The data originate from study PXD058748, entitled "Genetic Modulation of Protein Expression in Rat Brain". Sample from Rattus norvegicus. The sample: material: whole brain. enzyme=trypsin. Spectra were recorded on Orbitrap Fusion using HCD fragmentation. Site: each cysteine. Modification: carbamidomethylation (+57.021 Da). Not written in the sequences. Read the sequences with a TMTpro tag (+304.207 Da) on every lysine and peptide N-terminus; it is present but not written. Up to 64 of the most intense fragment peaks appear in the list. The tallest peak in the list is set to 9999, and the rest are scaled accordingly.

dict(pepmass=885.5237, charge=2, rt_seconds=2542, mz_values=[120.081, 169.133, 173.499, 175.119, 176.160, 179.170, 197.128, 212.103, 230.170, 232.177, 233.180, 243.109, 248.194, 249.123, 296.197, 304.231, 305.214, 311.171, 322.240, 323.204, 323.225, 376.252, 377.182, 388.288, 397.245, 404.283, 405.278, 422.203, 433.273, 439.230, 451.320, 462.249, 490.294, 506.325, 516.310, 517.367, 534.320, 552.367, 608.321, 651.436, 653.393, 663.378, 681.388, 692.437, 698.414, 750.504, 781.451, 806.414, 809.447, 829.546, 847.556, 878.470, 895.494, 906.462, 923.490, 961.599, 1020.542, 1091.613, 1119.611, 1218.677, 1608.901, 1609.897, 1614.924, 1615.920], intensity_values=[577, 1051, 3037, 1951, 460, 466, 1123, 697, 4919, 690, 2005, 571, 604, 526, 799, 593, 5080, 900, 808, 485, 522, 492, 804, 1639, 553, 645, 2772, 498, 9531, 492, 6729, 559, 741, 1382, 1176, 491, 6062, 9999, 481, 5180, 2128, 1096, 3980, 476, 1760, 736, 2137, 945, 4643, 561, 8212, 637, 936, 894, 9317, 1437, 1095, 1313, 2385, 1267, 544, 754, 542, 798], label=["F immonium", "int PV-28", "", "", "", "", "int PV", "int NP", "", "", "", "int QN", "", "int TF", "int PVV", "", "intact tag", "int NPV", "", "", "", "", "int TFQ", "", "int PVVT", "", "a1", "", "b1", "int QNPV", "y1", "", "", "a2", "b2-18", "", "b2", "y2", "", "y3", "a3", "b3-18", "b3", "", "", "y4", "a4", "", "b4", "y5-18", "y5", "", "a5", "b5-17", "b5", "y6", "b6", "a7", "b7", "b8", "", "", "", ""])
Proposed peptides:
- QTFQNPVVTK	confident, 99%
Precursor error: -0.2 ppm | Cleavages seen: 9 of 9 | Precursor neutral mass: 1769.033 Da | Residues whose order the peaks leave open: none